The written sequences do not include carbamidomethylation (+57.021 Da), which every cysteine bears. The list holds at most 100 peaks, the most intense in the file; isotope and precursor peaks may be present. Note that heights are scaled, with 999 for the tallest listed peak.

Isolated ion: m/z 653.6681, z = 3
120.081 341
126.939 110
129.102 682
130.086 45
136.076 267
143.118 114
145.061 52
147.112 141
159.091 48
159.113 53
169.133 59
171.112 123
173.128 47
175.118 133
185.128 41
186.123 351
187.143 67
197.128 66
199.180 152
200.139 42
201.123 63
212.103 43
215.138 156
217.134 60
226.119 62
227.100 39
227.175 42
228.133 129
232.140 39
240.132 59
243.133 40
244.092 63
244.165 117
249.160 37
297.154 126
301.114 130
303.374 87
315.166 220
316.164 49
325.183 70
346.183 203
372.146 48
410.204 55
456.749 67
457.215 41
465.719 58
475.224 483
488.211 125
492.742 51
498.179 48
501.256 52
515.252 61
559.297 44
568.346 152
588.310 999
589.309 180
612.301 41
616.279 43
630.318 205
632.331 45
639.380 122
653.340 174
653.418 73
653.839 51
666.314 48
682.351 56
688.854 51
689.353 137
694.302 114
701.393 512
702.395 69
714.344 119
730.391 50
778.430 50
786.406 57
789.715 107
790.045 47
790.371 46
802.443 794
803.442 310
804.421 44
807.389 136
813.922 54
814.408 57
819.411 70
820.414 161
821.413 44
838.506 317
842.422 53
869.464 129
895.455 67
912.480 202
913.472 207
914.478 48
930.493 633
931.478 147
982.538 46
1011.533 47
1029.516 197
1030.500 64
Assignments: 175.118 y1 +R | 232.140 y2 +G | 346.183 y3 +N | 475.224 y4 +E | 588.310 y5 +L | 701.393 y6 +L | 802.443 y7 +T | 930.493 y8 +Q | 186.123 b2 +GK | 315.166 b3 +E | 630.318 b6 +PFA | 465.719 b9(2+) +GDQ | 515.252 b10(2+) +V | 457.215 y4-H2O | 912.480 y8-H2O | 913.472 y8-NH3 | 456.749 y8-H2O(2+) | 813.922 y15-H2O(2+) | 814.408 y15-NH3(2+) | 297.154 b3-H2O | 187.143 internal TL-CO | 197.128 internal TL-H2O | 199.180 internal LL-CO | 200.139 internal QV-CO | 215.138 internal TL | 227.100 internal EP | 227.175 internal LL | 228.133 internal QV | 243.133 internal LE | 244.092 internal DQ | 301.114 internal GDQ | 316.164 internal PFA | 488.211 internal PFAGD | 120.081 imm(F) | 589.309 y5 iso1 | 702.395 y6 iso1 | 803.442 y7 iso1 | 914.478 y8-NH3 iso1
Match: GKEPFAGDQVQTLLENGR
How sure: firm
Also possible: none in contention
PTMs: none
Molecular formula: C84H135N25O29
Precursor error: -1.7 ppm
Bond coverage: 12 of 17
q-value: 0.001
Residues the ladder does not order: G1-K2, P4-A6, G7-Q9

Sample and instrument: Digestion enzyme: trypsin. For these spectra the fragmentation method was HCD.